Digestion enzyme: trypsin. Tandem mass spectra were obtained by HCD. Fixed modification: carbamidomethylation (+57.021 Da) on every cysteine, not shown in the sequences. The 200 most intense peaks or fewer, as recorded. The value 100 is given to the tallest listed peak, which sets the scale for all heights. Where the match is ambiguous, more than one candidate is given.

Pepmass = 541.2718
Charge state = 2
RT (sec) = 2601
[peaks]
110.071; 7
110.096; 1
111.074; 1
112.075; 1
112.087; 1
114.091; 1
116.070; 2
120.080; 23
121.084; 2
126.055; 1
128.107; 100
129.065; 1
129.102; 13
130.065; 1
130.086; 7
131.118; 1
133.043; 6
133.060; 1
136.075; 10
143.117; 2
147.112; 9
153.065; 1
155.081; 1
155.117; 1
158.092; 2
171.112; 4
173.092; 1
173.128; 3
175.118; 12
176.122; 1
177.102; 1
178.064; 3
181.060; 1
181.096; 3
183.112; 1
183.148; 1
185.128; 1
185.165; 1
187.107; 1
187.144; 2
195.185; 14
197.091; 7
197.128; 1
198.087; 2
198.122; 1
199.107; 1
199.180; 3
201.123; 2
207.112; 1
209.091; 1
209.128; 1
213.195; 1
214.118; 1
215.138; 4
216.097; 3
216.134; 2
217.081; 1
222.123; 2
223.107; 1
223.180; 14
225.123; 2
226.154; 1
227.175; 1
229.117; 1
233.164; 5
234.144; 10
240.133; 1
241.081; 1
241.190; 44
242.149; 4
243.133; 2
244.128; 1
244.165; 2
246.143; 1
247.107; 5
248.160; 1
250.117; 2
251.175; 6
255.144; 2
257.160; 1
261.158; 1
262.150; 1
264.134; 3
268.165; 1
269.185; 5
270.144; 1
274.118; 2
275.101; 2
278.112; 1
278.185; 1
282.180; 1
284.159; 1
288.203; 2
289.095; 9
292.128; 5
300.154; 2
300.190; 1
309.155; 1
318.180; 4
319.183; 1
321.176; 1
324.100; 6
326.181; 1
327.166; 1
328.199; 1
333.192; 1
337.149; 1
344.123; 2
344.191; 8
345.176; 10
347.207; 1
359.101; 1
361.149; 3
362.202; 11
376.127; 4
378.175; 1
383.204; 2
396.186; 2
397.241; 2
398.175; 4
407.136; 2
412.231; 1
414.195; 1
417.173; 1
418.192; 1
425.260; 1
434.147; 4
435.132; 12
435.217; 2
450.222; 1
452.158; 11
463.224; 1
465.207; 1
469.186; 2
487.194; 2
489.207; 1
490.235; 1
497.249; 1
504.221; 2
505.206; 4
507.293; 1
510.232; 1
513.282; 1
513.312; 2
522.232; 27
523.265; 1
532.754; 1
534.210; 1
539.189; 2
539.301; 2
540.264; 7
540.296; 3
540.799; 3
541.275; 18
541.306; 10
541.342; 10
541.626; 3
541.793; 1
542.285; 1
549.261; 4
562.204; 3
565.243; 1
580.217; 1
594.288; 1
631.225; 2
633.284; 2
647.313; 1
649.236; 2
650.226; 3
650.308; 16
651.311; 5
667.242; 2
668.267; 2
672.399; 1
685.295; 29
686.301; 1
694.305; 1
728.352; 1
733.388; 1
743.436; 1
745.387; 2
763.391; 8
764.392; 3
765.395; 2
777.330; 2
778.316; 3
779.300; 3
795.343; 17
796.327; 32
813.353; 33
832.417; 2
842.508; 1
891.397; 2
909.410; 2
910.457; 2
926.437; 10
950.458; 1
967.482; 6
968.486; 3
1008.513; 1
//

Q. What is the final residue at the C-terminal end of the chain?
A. Lysine, i.e. K.

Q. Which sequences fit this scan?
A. [Acetyl]-LIQYCQSK - 99%

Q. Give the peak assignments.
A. 128.107 is a1, 241.190 is a2, 813.353 is y6, 796.327 is y6-NH3, 685.295 is y5, 522.232 is y4, 795.343 is y6-H2O, 129.102 is y1-H2O, 452.158 is internal QYC, 362.202 is y3, 136.075 is imm(Y), 345.176 is y3-NH3, 926.437 is y7, 234.144 is y2, 289.095 is internal CQ, 147.112 is y1, 344.191 is y3-H2O, 130.086 is y1-NH3, 133.043 is imm(C(cam)), 251.175 is b2-H2O, 324.100 is internal YC, 269.185 is b2, 292.128 is internal QY, 242.149 is internal IQ, 376.127 is internal CQS, 398.175 is y6-H2O^2, 505.206 is y4-NH3, 216.097 is internal QS, 264.134 is internal QY-CO, 397.241 is b3, 216.134 is y2-H2O, 504.221 is y4-H2O, 198.087 is internal QS-H2O, 539.189 is internal YCQS, 668.267 is y5-NH3, 909.410 is y7-NH3, 580.217 is internal QYCQ, 565.243 is internal IQYC, 532.754 is p-NH3^2, 686.301 is y5 M+1

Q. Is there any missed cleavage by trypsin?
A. Missed cleavages: none.

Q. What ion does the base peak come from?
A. m/z 128.107 is due to a1, that is, the first residue (L), charge 1+, minus CO.

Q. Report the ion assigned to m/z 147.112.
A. m/z 147.112 is labelled y1, which refers to the last residue (K), charge 1+.

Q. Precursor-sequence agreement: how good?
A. The calculated m/z is 541.2710, so the error is +1.5 ppm.